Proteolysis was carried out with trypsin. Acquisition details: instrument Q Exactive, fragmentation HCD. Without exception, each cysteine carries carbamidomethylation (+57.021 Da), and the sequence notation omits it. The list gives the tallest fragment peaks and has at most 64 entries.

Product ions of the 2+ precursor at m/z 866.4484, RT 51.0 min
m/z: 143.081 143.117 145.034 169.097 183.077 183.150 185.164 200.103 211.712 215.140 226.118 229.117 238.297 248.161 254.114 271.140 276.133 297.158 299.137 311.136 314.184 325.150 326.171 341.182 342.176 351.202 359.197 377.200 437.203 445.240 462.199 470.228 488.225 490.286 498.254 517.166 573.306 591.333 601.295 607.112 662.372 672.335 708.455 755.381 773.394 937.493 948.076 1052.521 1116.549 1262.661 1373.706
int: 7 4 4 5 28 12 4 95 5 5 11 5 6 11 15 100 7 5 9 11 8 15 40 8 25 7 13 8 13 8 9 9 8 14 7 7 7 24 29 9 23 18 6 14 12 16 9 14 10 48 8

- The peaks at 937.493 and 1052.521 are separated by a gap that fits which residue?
  A difference of 115.028 is observed; it matches aspartate (D), residue mass 115.027.

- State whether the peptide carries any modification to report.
  No, none to report.

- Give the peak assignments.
  248.161: y2+, 377.200: y3+, 490.286: y4+, 591.333: y5+, 662.372: y6+, 937.493: y8+, 1052.521: y9+, 1262.661: y11+, 200.103: b2+, 271.140: b3+, 342.176: b4+, 470.228: b5+, 359.197: y3-H2O+, 773.394: y7-NH3+, 1373.706: y12-NH3+, 183.077: b2-NH3+, 254.114: b3-NH3+, 325.150: b4-NH3+, 314.184: a4+, 143.081: internal-AA, 215.140: internal-TL, 226.118: internal-QP, 229.117: internal-LD, 276.133: internal-FQ, 297.158: internal-AQP, 326.171: internal-PLD, 462.199: internal-DFQA, 601.295: internal-PLDFQ, 672.335: internal-PLDFQA

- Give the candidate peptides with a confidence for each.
  AQAAQPLDFQATLETK
P(correct): 99%

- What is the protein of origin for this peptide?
  Eukaryotic translation initiation factor 3 subunit L (MMYC01_207783, A0A175VRR6), residues 59 to 74.

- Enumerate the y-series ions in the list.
  y2, y3, y4, y5, y6, y8, y9 and y11.

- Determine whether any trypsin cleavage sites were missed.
  No missed cleavages.

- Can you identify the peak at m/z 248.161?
  The peak at m/z 248.161 belongs to y2+, i.e. the last 2 residues (TK), charge 1+.